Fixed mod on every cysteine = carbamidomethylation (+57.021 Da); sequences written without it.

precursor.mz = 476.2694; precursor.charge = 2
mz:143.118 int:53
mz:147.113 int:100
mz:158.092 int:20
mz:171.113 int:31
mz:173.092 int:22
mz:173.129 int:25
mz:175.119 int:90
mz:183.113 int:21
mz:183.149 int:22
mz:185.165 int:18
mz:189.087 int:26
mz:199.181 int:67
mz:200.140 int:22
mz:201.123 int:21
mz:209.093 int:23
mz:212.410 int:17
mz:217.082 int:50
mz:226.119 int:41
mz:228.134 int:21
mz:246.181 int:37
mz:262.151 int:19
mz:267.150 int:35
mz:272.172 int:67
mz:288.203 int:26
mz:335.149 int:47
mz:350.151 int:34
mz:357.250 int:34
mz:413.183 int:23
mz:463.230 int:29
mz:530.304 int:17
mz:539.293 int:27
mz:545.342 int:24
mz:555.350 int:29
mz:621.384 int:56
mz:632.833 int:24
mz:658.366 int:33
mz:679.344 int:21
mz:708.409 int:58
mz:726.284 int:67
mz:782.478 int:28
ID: DKYWLVK [0.98]
Modified residues: none
Molecular formula: C47H70N10O11
Monoisotopic mass: 950.5226 Da
Share of listed intensity explained: 18%
Backbone bonds with an ion: 4 of 6
Species: Rattus norvegicus
Precursor neutral mass: 950.524 Da
Stretches of unproven order: D1-K2, W4-L5
Assignments: 147.113 = y1, 708.409 = y5, 226.119 = b2-18, 246.181 = y2, 545.342 = y4

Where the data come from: The sample under study is from Rattus norvegicus. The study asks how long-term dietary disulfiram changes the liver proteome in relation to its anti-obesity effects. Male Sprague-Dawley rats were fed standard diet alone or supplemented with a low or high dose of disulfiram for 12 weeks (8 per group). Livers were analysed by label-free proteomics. Sample conditions: strain: Sprague-Dawley; material: liver; treatment: none (standard diet alone); dose: 0 mg/kg body weight; medium: standard diet; time: 12 weeks. enzyme=trypsin. MS/MS on Q Exactive, fragmentation by HCD.